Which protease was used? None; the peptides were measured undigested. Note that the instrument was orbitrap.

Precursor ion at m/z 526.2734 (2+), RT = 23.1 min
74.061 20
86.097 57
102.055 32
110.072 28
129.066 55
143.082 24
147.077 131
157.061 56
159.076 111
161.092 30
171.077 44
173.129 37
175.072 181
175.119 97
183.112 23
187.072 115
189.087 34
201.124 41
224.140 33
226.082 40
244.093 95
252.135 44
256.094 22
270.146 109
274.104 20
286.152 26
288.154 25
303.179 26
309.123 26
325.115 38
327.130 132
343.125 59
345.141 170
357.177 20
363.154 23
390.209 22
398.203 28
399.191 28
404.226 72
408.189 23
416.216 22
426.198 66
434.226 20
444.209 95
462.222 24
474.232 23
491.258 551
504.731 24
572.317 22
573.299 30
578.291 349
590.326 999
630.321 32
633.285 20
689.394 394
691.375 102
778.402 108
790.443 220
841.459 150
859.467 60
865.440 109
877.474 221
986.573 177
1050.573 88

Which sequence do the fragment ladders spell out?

The neutral mass calculated from the precursor m/z 526.2734 and charge 2+ is 1050.532 Da.

The y ladder begins at 19.018 (water plus a proton) and is read from the C-terminus:
y1 175.119: +156.101 = R
y2 303.179: +128.060 = Q
y3 404.226: +101.047 = T
y4 491.258: +87.032 = S
y5 590.326: +99.068 = V
y6 689.394: +99.068 = V
y7 790.443: +101.049 = T
y8 877.474: +87.031 = S
Delta (MH+ - last y): 174.07 = a mass that would fit A + C, or S + S

b ladder, starting at 1.007 for a proton, read from the N-terminus:
b2 175.072: +174.065 = a mass that would fit A + C, or S + S
b4 363.154: +188.082 = a mass that would fit S + T
b5 462.222: +99.068 = V

So far the sequence reads {174.065}STVVSTQR, with masses in place of the unread parts.

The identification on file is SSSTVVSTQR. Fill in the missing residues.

174.065 Da is SS, whose residues add up to 174.064.
Calculated mass 1050.531 Da; observed 1050.532 Da.

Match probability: 99%
Peak assignments: y1 at 175.119; y2 at 303.179; y3 at 404.226; y4 at 491.258; y5 at 590.326; y6 at 689.394; y7 at 790.443; y8 at 877.474; b2 at 175.072; b4 at 363.154; b5 at 462.222; y2-NH3 at 286.152; y4-NH3 at 474.232; y5-H2O at 572.317; y5-NH3 at 573.299; y8-H2O at 859.467; b2-H2O at 157.061; b3-H2O at 244.093; b4-H2O at 345.141; b5-H2O at 444.209; a2 at 147.077; a5 at 434.226; internal ST-CO at 161.092; internal ST-H2O at 171.077; internal TV-CO at 173.129; internal TV-H2O at 183.112; internal ST at 189.087; internal TV at 201.124; internal STV-H2O at 270.146; internal STV at 288.154; internal VSTQ at 416.216; immonium T at 74.061
Likely interfering peptide: DASSISTSQR, 2+, precursor 526.25. Ions: b2 at 187.072; b3 at 274.104; y3 at 390.209; y5 at 578.291; y6 at 691.375; y7 at 778.402; y8 at 865.440